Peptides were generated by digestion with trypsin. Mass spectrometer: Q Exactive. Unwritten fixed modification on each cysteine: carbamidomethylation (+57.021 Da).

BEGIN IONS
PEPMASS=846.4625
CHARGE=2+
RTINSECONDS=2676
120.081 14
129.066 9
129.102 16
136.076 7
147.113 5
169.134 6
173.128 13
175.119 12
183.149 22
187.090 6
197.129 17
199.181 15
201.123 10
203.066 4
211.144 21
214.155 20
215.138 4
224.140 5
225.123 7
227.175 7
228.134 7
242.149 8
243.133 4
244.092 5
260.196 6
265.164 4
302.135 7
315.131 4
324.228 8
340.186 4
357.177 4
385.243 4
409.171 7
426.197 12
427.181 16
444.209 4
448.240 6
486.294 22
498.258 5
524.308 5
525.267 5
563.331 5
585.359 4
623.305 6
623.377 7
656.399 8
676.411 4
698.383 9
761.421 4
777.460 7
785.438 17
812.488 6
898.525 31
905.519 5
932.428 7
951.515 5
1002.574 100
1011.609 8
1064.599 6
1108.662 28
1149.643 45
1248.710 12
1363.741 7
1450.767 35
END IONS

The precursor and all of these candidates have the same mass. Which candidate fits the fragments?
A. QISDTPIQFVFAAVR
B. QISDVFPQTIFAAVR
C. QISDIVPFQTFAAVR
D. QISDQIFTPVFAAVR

It is B, QISDVFPQTIFAAVR. b and y ions with a match: 7 for A, 12 for B, 7 for C and 7 for D.

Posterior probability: 99%
Marked peaks:
1002.574 → y9+
1149.643 → y10+
1450.767 → y13+
214.155 → a2+
197.129 → int TI-H2O
427.181 → b4-NH3+
120.081 → immonium F
173.128 → int IS-CO
426.197 → b4-H2O+
175.119 → y1+
1248.710 → y11+
201.123 → int IS
242.149 → b2+
302.135 → int SDV
777.460 → y7+
1363.741 → y12+
225.123 → b2-NH3+
525.267 → b5-H2O+
224.140 → b2-H2O+
905.519 → y8+
563.331 → y5+
676.411 → y6+
444.209 → b4+
215.138 → int TI
203.066 → int SD